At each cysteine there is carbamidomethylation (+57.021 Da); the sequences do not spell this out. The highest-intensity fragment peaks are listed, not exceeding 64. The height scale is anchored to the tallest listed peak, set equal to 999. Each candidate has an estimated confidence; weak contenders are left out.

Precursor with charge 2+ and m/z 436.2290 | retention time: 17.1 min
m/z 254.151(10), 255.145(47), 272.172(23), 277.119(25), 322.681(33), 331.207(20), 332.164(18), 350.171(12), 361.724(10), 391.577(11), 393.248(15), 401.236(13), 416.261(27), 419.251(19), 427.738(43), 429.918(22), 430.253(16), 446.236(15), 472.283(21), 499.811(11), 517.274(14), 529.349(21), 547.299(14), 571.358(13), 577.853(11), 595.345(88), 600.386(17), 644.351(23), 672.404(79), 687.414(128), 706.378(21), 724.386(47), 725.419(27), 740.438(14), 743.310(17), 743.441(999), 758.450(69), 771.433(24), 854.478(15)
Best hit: FETTFVK
Estimated confidence: 0.90
Mods: none
Molecular formula: C42H62N8O12
Precursor error: -6.0 ppm
Precursor neutral mass: 870.443 Da
Order not fixed by the main ion series: F5-K7
Fragment ions:
m/z 254.151(10) ?, 255.145(47) ?, 272.172(23) ?, 277.119(25) b2, 322.681(33) ?, 331.207(20) ?, 332.164(18) ?, 350.171(12) a3, 361.724(10) ?, 391.577(11) ?, 393.248(15) y3, 401.236(13) ?, 416.261(27) ?, 419.251(19) ?, 427.738(43) ?, 429.918(22) ?, 430.253(16) ?, 446.236(15) ?, 472.283(21) ?, 499.811(11) ?, 517.274(14) ?, 529.349(21) ?, 547.299(14) ?, 571.358(13) ?, 577.853(11) ?, 595.345(88) y5, 600.386(17) ?, 644.351(23) ?, 672.404(79) ?, 687.414(128) ?, 706.378(21) y6-18, 724.386(47) y6, 725.419(27) ?, 740.438(14) ?, 743.310(17) ?, 743.441(999) ?, 758.450(69) ?, 771.433(24) ?, 854.478(15) ?

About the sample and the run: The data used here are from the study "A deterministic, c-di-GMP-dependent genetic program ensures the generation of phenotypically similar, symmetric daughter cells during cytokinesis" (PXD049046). Taxon: Myxococcus xanthus. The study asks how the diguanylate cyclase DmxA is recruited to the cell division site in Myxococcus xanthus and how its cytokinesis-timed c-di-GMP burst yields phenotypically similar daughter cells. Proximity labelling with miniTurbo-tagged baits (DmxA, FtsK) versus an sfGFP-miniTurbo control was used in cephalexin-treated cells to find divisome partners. Sample conditions: material: cells; treatment: biotin 100 µM and cephalexin 35 µg/ml; time: 4 h; medium: 1% CTT liquid medium; extract: streptavidin enrichment of biotinylated proteins, on-bead tryptic digest. Digestion: trypsin. Acquisition: HCD on Orbitrap Exploris 480.